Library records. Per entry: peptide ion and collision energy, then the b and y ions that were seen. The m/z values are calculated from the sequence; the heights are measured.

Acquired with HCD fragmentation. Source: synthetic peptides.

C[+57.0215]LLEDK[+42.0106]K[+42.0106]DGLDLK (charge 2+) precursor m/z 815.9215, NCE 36
147.113	26	y1
260.197	43	y2
274.122	100	b2
375.224	21	y3
387.206	48	b3
488.308	4	y4
545.329	52	y5
660.356	37	y6
830.462	30	y7
1000.567	23	y8
1115.594	27	y9
1244.637	21	y10
1357.721	20	y11

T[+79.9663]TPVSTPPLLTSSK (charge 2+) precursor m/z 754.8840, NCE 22
321.177	1	y3
422.225	3	y4
479.190	1	b4
535.309	1	y5
613.853	100	y12++
664.377	9	y13++
667.270	1	b6
842.498	35	y8
943.546	11	y9
1030.578	16	y10
1129.646	5	y11
1226.699	13	y12

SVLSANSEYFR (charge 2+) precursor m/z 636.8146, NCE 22
175.119	4	y1
187.108	50	b2
300.192	28	b3
322.187	5	y2
387.224	11	b4
443.706	1	y7++
458.261	4	b5
485.251	7	y3
487.222	3	y8++
543.764	100	y9++
572.304	2	b6
593.299	2	y10++
614.293	7	y4
659.336	2	b7
701.325	13	y5
788.378	1	b8
815.368	31	y6
886.405	26	y7
973.437	70	y8
1086.521	43	y9

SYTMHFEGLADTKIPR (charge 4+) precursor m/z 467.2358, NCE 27
175.119	7	y1
251.103	13	b2
257.179	3	y4++
272.172	15	y2
307.703	65	y5++
352.150	2	b3
365.216	4	y6++
385.256	23	y3
400.735	7	y7++
416.231	1	y11+++
461.917	64	y12+++
485.788	11	y9++
505.598	14	y13+++
513.351	7	y4
539.280	100	y14+++
550.309	10	y10++
593.635	16	y15+++
614.398	6	y5
623.843	25	y11++
692.373	25	y12++
729.425	8	y6
757.893	2	y13++
800.462	5	y7
953.382	2	b8
970.568	1	y9
1066.466	2	b9
1099.611	1	y10

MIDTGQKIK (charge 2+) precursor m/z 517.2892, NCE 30
147.113	7	y1
245.132	19	b2
260.197	3	y2
337.713	3	y6++
360.159	8	b3
388.292	4	y3
395.227	9	y7++
451.769	15	y8++
461.206	1	b4
516.350	2	y4
573.372	10	y5
646.286	2	b6
674.420	27	y6
774.381	2	b7
789.446	100	y7
887.466	4	b8
902.531	17	y8

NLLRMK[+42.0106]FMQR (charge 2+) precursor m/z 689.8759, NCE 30
175.119	100	y1
228.134	49	b2
341.218	11	b3
473.271	15	b7++
497.319	16	b4
751.392	17	y5
798.465	20	b6
882.432	54	y6
945.534	32	b7
1076.574	58	b8
1204.633	78	b9

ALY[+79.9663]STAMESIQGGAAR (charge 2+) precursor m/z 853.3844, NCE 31
175.119	17	y1
185.128	32	b2
246.156	15	y2
374.215	6	y4
428.158	60	b3
431.236	40	y5
515.190	16	b4
559.295	39	y6
616.238	4	b5
672.379	19	y7
687.275	15	b6
759.411	69	y8
888.453	84	y9
1019.494	100	y10
1090.531	78	y11
1191.579	42	y12
1278.611	53	y13
1521.640	16	y14

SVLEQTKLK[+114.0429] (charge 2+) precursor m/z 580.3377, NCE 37
187.108	100	b2
261.156	47	y1
300.192	21	b3
366.224	2	y5++
374.240	50	y2
393.721	2	b7++
429.234	4	b4
502.335	46	y3
603.382	53	y4
731.441	39	y5
860.484	40	y6
899.520	3	b8
973.568	36	y7

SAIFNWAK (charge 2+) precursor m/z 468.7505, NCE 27
147.113	3	y1
159.076	29	b2
218.150	4	y2
272.160	9	b3
389.716	20	y6++
404.229	8	y3
518.272	27	y4
665.341	100	y5
778.425	63	y6
849.462	4	y7